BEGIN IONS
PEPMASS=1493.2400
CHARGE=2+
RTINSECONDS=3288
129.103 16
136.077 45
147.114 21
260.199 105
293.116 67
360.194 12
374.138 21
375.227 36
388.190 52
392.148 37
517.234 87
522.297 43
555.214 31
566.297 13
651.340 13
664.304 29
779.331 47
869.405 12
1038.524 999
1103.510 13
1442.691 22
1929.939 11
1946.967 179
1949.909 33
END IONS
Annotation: y17 1946.97, Y immonium 136.08, y6-NH3 664.30, y13 1442.69, y1 147.11, y1-H2O 129.10, y5 566.30, y10 1103.51, y8 869.41, y17-NH3 1929.94
Putative IDs:
- M[Oxidation]PLKSFYRYVLEPEISFTSDNSFAK, probability 0.90
Modified residues: oxidation on M1 | Precursor error: +0.8 ppm | Bond coverage: 6 of 24 | Residues whose order the peaks leave open: M1-R8, Y9-E12, P13-I15, S16-F17, T18-D20, N21-A24

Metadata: The sample analysed here came from Homo sapiens. Fragmentation by HCD.